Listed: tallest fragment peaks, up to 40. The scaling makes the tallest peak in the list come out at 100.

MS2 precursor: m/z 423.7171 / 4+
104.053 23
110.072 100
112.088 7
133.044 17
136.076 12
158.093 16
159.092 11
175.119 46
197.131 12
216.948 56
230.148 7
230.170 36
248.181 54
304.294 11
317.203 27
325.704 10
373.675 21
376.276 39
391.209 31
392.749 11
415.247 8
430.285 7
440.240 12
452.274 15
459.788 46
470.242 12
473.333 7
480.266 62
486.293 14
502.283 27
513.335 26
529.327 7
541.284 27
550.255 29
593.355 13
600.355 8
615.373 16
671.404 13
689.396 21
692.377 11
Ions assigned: y1 = 376.28 | y2 = 513.34 | y3^2 = 325.70 | y5^2 = 470.24 | y6^2 = 550.26 | b1 = 317.20 | b2 = 480.27 | b3 = 593.36 | a2 = 452.27 | imm H = 110.07 | imm C(cam) = 133.04 | imm Y = 136.08 | tag ion = 230.17
Candidates:
1. (tmt)-SYLC(cam)C(cam)EHHK(tmt)	99%
Modified residues: a TMT 6/10/11-plex tag on the N-terminus, carbamidomethylation on C4, carbamidomethylation on C5 and a TMT 6/10/11-plex tag on K9 | Precursor error: +4.0 ppm | Matched intensity: 43% | Cleavages seen: 7 of 8 | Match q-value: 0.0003 | Precursor neutral mass: 1690.839 Da

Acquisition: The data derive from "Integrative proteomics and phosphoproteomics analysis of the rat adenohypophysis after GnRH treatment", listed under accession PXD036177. Organism(s): Rattus norvegicus. Recorded for this sample: material: adenohypophysis; multiplexed conditions: negative control and GnRH (gonadorelin) treated. The proteins underwent trypsin digestion. Note that the data were acquired on Q Exactive HF with HCD fragmentation.